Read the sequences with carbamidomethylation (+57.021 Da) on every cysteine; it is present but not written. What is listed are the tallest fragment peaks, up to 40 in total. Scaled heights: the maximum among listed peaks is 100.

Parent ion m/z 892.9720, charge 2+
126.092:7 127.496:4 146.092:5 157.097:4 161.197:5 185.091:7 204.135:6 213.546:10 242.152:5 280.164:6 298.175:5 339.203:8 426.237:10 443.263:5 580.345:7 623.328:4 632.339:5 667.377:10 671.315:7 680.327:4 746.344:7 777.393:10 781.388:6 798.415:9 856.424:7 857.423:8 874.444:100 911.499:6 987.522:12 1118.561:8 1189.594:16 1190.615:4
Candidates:
  SPLQK(ac)AMLPPNSFQGK - almost certain
Modified residues: acetylation on K5 | Formula: C80H129N21O23S | Explained intensity: 83% | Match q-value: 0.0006 | Neutral mass: 1783.929 Da | Specificity: one end was not made by the enzyme | Residues the ladder does not order: S1-P2, N11-Q14, G15-K16
Assignments:
874.444	y8
1189.594	y11
987.522	y9
426.237	b4
667.377	b6
777.393	y7
798.415	b7
1118.561	y10
857.423	y8-NH3
339.203	int. PLQ
185.091	b2
580.345	int. PLQK(ac)A
671.315	int. PPNSFQ
126.092	immonium K(ac)-NH3
856.424	y8-H2O
781.388	b7-NH3
280.164	b3-H2O
204.135	y2
911.499	b8
298.175	b3
157.097	a2
680.327	y6

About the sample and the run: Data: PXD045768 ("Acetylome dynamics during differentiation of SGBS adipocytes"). Species sampled: Homo sapiens. enzyme=trypsin. Instrument | Q Exactive HF.